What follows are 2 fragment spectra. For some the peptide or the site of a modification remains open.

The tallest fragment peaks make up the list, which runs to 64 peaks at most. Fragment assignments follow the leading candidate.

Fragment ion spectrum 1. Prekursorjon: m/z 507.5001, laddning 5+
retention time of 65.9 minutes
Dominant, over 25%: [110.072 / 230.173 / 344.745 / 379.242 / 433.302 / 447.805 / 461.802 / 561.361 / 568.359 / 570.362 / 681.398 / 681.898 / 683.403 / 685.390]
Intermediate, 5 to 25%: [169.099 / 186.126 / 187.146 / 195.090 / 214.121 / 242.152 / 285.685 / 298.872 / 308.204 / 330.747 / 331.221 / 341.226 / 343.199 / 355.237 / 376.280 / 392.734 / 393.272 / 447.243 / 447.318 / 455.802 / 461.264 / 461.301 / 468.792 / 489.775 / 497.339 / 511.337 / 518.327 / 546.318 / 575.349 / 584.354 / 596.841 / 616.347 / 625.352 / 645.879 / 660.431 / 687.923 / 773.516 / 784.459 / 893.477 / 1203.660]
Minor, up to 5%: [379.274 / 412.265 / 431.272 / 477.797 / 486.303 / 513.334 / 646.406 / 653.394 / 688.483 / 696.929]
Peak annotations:
ion	m/z
y1	376.280
y2	433.302
y3	570.362
y3^2	285.685
y4	685.390
y4^2	343.199
y5	784.459
y5^2	392.734
y6^2	461.264
imm. H	110.072
whole tag	230.173
Call: [+42.0106]-K[+229.1629]SM[+15.9949]NIRNIAIIAHVDHGK[+229.1629]
Reliability: very likely
Not ruled out: -
Formula: C105[13C]8H191N31[15N]2O30S | Matched intensity: 27% | Backbone bonds with an ion: 6 of 17 | Order not shown by the fragments: K1-A12

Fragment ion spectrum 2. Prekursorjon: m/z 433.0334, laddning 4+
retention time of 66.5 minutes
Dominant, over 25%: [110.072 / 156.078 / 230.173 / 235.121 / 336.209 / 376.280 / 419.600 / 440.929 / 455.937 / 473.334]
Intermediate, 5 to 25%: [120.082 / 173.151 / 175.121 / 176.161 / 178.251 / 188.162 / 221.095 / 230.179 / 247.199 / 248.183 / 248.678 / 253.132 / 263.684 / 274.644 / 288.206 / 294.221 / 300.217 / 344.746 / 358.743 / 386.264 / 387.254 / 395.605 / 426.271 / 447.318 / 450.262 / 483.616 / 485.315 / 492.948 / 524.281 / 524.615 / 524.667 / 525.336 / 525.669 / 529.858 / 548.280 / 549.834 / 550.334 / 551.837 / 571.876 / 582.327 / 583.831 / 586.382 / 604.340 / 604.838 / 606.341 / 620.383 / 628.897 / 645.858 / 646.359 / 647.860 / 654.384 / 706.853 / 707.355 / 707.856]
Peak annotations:
ion	m/z
y1	376.280
y2	473.334
y5^2	529.858
b4^2	336.209
b7^2	628.897
b7^3	419.600
b2-NH3	426.271
b4-NH3	654.384
b7-NH3^2	620.383
int. DIK[+229.1629]	586.382
whole tag	230.173
Call: [+229.1629]-GRLDIK[+229.1629]DPK[+229.1629]
Reliability: long shot
Not ruled out: -

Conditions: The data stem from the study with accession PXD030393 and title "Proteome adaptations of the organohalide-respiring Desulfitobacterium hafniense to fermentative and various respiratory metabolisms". Species sampled: Desulfitobacterium hafniense DCB-2. Recorded for this sample: strain: DCB-2; material: cells; extract: OFF-Gel peptide fraction; fraction: 11. The proteins had been digested by trypsin. The measurements used Orbitrap Fusion Lumos as the mass spectrometer and HCD for fragmentation.